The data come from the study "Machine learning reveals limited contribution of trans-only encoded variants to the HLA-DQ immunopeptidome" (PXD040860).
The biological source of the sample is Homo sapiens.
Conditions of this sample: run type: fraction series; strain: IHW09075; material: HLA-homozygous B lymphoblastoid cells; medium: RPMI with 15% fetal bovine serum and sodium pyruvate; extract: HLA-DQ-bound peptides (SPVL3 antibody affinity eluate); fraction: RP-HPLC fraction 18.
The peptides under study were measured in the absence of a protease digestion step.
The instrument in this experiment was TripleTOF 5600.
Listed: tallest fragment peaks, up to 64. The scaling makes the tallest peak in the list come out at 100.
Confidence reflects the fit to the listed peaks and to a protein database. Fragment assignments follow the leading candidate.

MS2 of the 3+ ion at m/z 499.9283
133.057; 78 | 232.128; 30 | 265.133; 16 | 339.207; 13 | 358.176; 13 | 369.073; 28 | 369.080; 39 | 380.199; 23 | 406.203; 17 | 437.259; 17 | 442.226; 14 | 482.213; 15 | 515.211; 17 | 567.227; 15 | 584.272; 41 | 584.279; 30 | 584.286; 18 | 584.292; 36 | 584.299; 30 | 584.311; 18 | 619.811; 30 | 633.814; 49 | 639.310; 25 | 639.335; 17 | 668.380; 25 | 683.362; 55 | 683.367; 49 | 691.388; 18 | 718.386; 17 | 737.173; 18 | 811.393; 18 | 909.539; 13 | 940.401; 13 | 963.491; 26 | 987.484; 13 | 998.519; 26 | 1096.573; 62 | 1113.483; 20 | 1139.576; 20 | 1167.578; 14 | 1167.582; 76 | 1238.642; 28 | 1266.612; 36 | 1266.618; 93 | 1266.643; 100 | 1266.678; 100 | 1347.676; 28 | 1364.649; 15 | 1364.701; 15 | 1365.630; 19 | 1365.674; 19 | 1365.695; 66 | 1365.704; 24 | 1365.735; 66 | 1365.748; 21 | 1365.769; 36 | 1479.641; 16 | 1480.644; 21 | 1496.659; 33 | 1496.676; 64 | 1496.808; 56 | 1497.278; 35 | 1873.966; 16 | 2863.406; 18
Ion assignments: 133.057 = y1 +N; 232.128 = y2 +V; 1139.576 = y11; 811.393 = b7; 406.203 = b7(2+); 1167.578 = b11; 584.286 = b11(2+); 1266.643 = b12 +V; 633.814 = b12(2+); 1365.704 = b13 +V; 683.362 = b13(2+); 963.491 = b9-18; 1347.676 = b13-18; 1238.642 = a12
Peptide matches:
- KDDLTTHAVDAVVN | 90%
Calculated mass: 1496.7471 Da
Error: +10.7 ppm
Explained intensity: 25%
Source protein: Protein mono-ADP-ribosyltransferase PARP9 (PARP9, Q8IXQ6)
Location: 124-137
Taxon: Homo sapiens
Precursor neutral mass: 1496.763 Da